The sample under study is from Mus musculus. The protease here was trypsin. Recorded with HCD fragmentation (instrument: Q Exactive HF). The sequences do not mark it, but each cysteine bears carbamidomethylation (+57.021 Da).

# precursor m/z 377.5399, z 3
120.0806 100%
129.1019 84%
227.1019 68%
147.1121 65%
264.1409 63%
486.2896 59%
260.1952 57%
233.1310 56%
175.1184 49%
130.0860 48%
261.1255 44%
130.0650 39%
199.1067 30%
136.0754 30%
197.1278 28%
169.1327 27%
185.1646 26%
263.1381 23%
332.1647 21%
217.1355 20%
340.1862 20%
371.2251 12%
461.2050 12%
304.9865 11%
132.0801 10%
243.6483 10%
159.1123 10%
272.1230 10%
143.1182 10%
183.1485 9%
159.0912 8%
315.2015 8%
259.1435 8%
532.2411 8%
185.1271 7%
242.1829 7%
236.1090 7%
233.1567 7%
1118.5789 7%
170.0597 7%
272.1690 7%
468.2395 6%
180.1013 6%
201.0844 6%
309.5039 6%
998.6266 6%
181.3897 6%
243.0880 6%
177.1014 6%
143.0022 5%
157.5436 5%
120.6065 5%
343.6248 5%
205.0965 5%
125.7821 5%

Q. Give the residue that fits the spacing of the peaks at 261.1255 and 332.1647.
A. Observed difference: 71.0392. Matching residue: alanine (A). Residue mass: 71.0371.

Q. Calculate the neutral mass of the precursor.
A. A neutral mass of 1129.598 Da follows from (m/z − 1.00728) × 3.

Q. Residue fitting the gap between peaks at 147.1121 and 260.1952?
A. The gap is 113.0831, which matches leucine or isoleucine (L/I), residue mass 113.0841.

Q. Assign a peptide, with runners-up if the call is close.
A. M(ox)IAEAIPELK (confidence 0.99)

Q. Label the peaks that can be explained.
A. y1-H2O+ (129.10) | y1-NH3+ (130.09) | y1+ (147.11) | b2-CH4SO+ (197.13) | a2+ (233.13) | y2-H2O+ (242.18) | y4++ (243.65) | y2+ (260.20) | b2+ (261.13) | int. AEA (272.12) | b3+ (332.16) | int. IPE (340.19) | y3-H2O+ (371.23) | b4+ (461.21) | b5-CH4SO+ (468.24) | y4+ (486.29) | b5+ (532.24)

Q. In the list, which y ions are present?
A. y1, y2 and y4.

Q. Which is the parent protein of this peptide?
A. Malate dehydrogenase, mitochondrial (Mdh2, P08249), residues 315 to 324.

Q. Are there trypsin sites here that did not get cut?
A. None.

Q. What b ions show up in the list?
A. b2, b3, b4 and b5.